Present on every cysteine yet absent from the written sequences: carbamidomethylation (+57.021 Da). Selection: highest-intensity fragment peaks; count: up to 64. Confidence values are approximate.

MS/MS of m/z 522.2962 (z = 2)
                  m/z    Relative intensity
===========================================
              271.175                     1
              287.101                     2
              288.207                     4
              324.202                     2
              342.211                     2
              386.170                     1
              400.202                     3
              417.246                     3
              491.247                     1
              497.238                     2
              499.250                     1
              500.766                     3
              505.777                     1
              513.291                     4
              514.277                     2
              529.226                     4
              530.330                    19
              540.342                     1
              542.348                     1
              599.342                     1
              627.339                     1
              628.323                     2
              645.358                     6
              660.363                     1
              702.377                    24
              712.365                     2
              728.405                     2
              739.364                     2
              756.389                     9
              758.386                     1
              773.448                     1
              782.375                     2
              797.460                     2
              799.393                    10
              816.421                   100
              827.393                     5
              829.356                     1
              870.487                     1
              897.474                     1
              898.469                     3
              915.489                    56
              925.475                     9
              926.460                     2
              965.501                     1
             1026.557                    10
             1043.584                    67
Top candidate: KVNGDIEIR, near certain
Mods: none
Elemental formula: C44H78N14O15
Calculated monoisotopic mass: 1042.5771 Da
Error: +0.7 ppm
Share of listed intensity explained: 83%
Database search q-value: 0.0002
Order not shown by the fragments: I8-R9
Fragment assignments:
ion	m/z
y3	417.246
y4	530.330
y5	645.358
y6	702.377
y7	816.421
y8	915.489
b3	342.211
b7	756.389
y2-17	271.175
y7-17	799.393
y7-17^2	400.202
y8-18	897.474
y8-17	898.469
b3-18	324.202
b5-17	497.238
b7-17	739.364
p-18^2	513.291
p	1043.584
internal-NGD	287.101
internal-VNGD	386.170

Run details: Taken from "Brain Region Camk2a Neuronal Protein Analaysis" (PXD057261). Source species: Mus musculus. Experimental condition: extract: BONCAT-labelled protein enrichment (DBCO beads). Digestion was done with trypsin. Instrument | timsTOF Pro.